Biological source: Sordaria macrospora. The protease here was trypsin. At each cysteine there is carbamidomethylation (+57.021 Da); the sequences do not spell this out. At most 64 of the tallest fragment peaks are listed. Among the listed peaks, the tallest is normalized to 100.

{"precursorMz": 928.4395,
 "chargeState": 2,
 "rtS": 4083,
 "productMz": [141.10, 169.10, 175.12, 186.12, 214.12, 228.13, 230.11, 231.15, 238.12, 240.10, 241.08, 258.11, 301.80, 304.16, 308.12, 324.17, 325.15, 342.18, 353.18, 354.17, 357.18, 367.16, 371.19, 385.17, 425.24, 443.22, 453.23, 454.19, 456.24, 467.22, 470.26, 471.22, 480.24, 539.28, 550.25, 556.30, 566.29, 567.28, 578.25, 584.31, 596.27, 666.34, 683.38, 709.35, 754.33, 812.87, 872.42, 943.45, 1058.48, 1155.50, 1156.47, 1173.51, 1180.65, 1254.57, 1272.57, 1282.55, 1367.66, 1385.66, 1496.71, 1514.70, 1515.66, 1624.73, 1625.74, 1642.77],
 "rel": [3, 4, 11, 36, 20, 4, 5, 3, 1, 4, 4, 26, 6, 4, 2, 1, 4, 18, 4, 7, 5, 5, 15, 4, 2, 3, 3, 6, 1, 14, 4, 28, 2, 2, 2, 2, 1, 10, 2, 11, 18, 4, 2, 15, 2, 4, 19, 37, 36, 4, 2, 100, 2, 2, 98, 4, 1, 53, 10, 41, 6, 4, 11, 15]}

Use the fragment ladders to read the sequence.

Neutral precursor mass: 1854.864 Da, from m/z 928.4395 at charge 2+.

From a start of water plus a proton (19.018), the y ions read from the C-terminal end:
y1 175.12: +156.10 = R
y2 304.16: +129.04 = E
y3 467.22: +163.06 = Y
y4 596.27: +129.05 = E
y5 709.35: +113.08 = L/I
y6 872.42: +163.07 = Y
y7 943.45: +71.03 = A
y8 1058.48: +115.03 = D
y9 1173.51: +115.03 = D
y10 1272.57: +99.06 = V
y11 1385.66: +113.09 = L/I
y12 1514.70: +129.04 = E
y13 1642.77: +128.07 = Q
How far from the last y ion to MH+? 213.10 = a gap that may be N + V (this step gives no order)

b ladder as read from the N-terminus, with a proton (1.007) as the base:
b2 214.12: +213.11 = a gap that may be G + R, or N + V (this step gives no order)
b3 342.18: +128.06 = Q
b4 471.22: +129.04 = E
b5 584.31: +113.09 = L/I
b6 683.38: +99.07 = V

From these steps alone: [gap 213.11]QELVDDAYLEYER. Any L could be I.

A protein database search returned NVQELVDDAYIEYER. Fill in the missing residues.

213.11 = NV (calculated 213.111)
Whole peptide: calculated 1854.864 Da, measured 1854.864.

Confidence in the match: secure, 99%
Labelled peaks: {"175.12": "y1", "186.12": "a2", "214.12": "b2", "228.13": "int. VQ", "230.11": "int. QE-CO", "240.10": "int. QE-H2O", "258.11": "int. QE", "304.16": "y2", "324.17": "b3-H2O", "325.15": "b3-NH3", "342.18": "b3", "353.18": "int. QEL-H2O", "357.18": "int. VQE", "371.19": "int. QEL", "443.22": "a4", "454.19": "b4-NH3", "467.22": "y3", "470.26": "int. VQEL", "471.22": "b4", "566.29": "b5-H2O", "567.28": "b5-NH3", "584.31": "b5", "596.27": "y4", "666.34": "b6-NH3", "683.38": "b6", "709.35": "y5", "812.87": "y13-H2O++", "872.42": "y6", "943.45": "y7", "1058.48": "y8", "1155.50": "y9-H2O", "1156.47": "y9-NH3", "1173.51": "y9", "1254.57": "y10-H2O", "1272.57": "y10", "1367.66": "y11-H2O", "1385.66": "y11", "1514.70": "y12", "1625.74": "y13-NH3", "1642.77": "y13"}